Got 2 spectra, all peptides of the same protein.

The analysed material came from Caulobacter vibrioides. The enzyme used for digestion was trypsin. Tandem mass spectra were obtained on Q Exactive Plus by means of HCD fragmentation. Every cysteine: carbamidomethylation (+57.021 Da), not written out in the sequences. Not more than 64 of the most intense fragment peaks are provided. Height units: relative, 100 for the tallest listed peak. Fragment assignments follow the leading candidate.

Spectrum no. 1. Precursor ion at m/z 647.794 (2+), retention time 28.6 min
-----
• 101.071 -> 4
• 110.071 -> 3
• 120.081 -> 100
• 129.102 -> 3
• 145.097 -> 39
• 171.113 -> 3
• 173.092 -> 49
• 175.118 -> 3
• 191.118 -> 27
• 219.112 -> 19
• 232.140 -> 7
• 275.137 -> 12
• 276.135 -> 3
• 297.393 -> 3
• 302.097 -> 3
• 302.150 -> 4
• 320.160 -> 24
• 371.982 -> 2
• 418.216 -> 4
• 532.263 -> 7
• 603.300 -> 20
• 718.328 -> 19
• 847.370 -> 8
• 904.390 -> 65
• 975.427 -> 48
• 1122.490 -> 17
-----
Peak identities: 120.081 imm(F); 904.390 y8; 173.092 b2; 975.427 y9; 145.097 a2; 191.118 AF-28 internal; 320.160 b3; 603.300 y5; 718.328 y6; 219.112 AF internal; 1122.490 y10; 847.370 y7; 532.263 y4; 232.140 y2; 418.216 y3; 302.150 b3-18; 175.118 y1; 302.097 GED internal; 276.135 FAG internal
Peptide call: TAFAGEDANWGR
Estimated probability: 0.99
Other contenders: none found

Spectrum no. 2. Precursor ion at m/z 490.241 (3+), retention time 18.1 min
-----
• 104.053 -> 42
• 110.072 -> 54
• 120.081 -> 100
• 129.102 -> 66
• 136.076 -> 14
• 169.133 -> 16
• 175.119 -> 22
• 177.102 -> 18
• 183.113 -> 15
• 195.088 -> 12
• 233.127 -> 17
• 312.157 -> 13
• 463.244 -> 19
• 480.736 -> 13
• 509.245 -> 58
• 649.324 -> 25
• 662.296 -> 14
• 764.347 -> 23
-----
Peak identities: 509.245 b6; 110.072 imm(H); 649.324 y4; 764.347 y5; 175.119 y1; 463.244 y3; 480.736 y7^2+; 312.157 PVD internal; 195.088 b2
Peptide call: HGVGSAPVDWCKR
Estimated probability: 0.99
Other contenders: none found

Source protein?
Arginine biosynthesis bifunctional protein ArgJ (argJ, Q9A3Y4).

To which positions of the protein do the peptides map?
HGVGSAPVDWCKR (47-59), TAFAGEDANWGR (309-320).

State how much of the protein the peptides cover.
6% of the sequence (25 out of 403 residues).